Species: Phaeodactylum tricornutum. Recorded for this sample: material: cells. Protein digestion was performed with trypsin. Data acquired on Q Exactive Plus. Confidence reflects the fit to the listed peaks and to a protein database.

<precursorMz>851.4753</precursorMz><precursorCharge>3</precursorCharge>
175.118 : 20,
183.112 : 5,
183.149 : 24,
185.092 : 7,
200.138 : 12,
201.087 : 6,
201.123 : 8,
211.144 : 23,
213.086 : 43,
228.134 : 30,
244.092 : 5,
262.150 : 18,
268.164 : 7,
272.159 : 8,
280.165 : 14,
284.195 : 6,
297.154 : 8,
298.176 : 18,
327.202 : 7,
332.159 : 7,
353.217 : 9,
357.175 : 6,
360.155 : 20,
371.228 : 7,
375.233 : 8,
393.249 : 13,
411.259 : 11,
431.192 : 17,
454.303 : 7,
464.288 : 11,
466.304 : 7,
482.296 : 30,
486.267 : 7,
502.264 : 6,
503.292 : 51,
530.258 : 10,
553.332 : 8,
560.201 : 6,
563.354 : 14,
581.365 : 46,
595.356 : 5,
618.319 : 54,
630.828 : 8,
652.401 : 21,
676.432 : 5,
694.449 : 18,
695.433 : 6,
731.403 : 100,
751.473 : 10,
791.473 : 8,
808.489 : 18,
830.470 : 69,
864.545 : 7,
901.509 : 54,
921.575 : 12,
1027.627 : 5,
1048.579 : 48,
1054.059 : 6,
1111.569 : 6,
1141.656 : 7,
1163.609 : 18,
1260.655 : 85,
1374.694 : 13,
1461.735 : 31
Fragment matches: y1 at 175.118, int. LS-H2O at 183.112, int. PL-CO at 183.149, int. PD-CO at 185.092, int. LN-CO at 200.138, int. LS at 201.123, int. PL at 211.144, int. PD at 213.086, int. LN at 228.134, int. DQ at 244.092, y2 at 262.150, b3 at 268.164, int. SLA at 272.159, int. PLS-H2O at 280.165, int. LAV at 284.195, int. PLS at 298.176, int. VLN at 327.202, int. IDQ at 357.175, int. PDF at 360.155, int. SLAV at 371.228, y3 at 375.233, int. PLSL at 411.259, int. PDFA at 431.192, int. PLSLA at 482.296, y4-NH3 at 486.267, y4 at 503.292, int. PDFAV at 530.258, b6-H2O at 563.354, b6 at 581.365, y5 at 618.319, y11(2+) at 630.828, b7 at 652.401, y6 at 731.403, b8 at 751.473, y7 at 830.470, b9 at 864.545, y8 at 901.509, y9 at 1048.579, y10 at 1163.609, y11 at 1260.655, y12 at 1374.694, y13 at 1461.735
Best candidate: AVPLSLAVLNISNPDFAVIDQLSR
Reliability: 99%
PTMs: none; Neutral mass: 2551.404 Da; Order not fixed by the main ion series: A1-P3, L4-L6, N10-I11